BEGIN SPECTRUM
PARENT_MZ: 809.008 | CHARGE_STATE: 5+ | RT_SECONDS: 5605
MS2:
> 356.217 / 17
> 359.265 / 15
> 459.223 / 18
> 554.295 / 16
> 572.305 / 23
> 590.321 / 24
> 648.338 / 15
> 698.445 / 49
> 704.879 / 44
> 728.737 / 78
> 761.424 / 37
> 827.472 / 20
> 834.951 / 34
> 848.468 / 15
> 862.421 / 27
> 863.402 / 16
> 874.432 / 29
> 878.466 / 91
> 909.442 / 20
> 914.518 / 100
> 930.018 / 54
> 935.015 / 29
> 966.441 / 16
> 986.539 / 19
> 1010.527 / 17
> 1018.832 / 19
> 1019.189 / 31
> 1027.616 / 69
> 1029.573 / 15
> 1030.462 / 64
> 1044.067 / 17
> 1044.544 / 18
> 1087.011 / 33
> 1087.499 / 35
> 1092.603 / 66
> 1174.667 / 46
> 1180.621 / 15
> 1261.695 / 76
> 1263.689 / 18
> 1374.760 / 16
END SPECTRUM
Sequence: VGHFASQFLGYQQHDSQELLSFLLDGLHEDLNRVK
Estimated probability: 90%
Modified residues: none; Intensity explained: 34%; Bond coverage: 12 of 34; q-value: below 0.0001; Organism: Homo sapiens; Order not shown by the fragments: V1-F8, Y11-E18, G26-L27, H28-K35
Fragment ions:
- int(ELL), 356.217
- y11++, 648.338
- y12++, 704.879
- y13++, 761.424
- y14++, 834.951
- b8, 874.432
- y15++, 878.466
- y16++, 935.015
- y8, 1010.527
- y26+++, 1018.832
- b18++, 1030.462
- b10, 1044.544
- b19++, 1087.011
- y10, 1180.621

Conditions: In terms of species, the sample is from Homo sapiens. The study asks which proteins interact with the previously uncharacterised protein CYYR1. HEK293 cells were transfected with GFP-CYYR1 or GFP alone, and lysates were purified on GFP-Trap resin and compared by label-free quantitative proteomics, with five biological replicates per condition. GFP-Trap pull-down from transfected HEK293 lysates, on-bead trypsin/LysC digestion, C18 StageTip desalting; nanoLC (50 cm C18, 91 min gradient) on Q Exactive HF-X, data-dependent top-20 HCD, label-free quantification. Recorded for this sample: strain: HEK293; material: cell lysate; extract: GFP-Trap affinity pull-down. The enzyme used for digestion was trypsin. Fragment spectra were generated by HCD and measured on Q Exactive HF-X.